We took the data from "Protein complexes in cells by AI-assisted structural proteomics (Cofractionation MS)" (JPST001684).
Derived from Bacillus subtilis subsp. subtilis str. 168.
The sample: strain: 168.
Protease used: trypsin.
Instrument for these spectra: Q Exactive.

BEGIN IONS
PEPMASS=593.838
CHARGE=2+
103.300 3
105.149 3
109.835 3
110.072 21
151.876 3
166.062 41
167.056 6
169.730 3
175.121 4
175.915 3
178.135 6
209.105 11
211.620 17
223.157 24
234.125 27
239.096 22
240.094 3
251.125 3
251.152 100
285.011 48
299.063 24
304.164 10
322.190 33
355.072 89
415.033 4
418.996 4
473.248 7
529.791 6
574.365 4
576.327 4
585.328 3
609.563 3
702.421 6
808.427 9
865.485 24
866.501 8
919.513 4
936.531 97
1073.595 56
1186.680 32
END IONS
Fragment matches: 574.365 = y5, 702.421 = y6 +Q, 865.485 = y7 +Y, 936.531 = y8 +A, 1073.595 = y9 +H, 251.152 = b2 +LH, 322.190 = b3 +A, 919.513 = y8-NH3, 223.157 = a2, 585.328 = parent-NH3 2+, 1186.680 = parent, 209.105 = HA internal, 110.072 = immonium H
Peptide matches:
1. LHAYQTGLRK (confident)
PTMs: none | Calculated mass: 1185.6618 Da | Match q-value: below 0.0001 | Residues whose order the peaks leave open: T6-K10